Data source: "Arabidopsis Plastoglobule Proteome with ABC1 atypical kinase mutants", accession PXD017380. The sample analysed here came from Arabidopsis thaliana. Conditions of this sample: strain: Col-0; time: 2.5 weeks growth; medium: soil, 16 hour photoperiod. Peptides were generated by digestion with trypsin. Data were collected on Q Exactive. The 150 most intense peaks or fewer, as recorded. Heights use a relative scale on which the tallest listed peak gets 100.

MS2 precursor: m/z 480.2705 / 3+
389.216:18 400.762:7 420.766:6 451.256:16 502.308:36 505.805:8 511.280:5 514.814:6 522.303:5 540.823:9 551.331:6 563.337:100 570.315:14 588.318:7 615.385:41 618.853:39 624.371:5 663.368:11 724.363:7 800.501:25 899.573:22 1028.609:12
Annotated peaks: 389.216 y3, 502.308 y4, 615.385 y5, 800.501 y6, 899.573 y7, 1028.609 y8, 514.814 y8 2+, 563.337 y9 2+, 451.256 y11 3+, 505.805 y8-H2O 2+, 618.853 y10-H2O 2+, 624.371 internal PEVK[Carbamidomethyl]I
Leading candidate: SPEPEVK[Carbamidomethyl]ILVDR
Probability: 0.90
Lower-ranked matches: none in contention
Modifications: carbamidomethylation on K7; Molecular formula: C63H107N17O21; Precursor error: +4.8 ppm; Explained intensity: 81%; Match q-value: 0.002; Protein: Photosystem I P700 chlorophyll a apoprotein A1 (psaA, P56766); Organism: Arabidopsis thaliana; Observed mass: 1437.790 Da; Order not fixed by the main ion series: P2-E3, V10-R12